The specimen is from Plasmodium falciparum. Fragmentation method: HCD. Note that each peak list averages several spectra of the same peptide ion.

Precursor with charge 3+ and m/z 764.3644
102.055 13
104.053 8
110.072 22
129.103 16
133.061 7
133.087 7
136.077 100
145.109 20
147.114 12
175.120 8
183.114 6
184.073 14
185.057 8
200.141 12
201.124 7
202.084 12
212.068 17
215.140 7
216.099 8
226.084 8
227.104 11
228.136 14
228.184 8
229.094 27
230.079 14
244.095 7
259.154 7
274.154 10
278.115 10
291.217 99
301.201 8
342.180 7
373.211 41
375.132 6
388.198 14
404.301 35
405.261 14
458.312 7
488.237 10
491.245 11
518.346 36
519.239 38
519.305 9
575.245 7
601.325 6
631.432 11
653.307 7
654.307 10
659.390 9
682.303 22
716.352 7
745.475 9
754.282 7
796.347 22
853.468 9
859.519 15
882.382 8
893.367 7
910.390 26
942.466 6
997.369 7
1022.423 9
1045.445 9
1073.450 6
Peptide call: (itraq4)-ENMYNNYNNMNNLNIK(itraq4)
Probability: 99%
Mods: an iTRAQ 4-plex tag on the N-terminus and an iTRAQ 4-plex tag on K16
Chemical formula: C91[13C]6H151N27[15N]2O31S2
Residues the ladder does not order: N8-M10
Peak labels:
136.08	imm Y
291.22	y1+
519.24	b3+
518.35	y3+
404.30	y2+
229.09	int. NN
910.39	b6+
682.30	b4+
796.35	b5+
145.11	intact tag
859.52	y6+
228.14	int. NL
388.20	b2+
102.06	imm E
200.14	int. NL-CO
491.25	a3+
631.43	y4+
654.31	a4+
278.12	int. YN
274.15	b1+
745.48	y5+
104.05	imm M
342.18	int. NNL
893.37	b6-NH3+
1073.45	b7+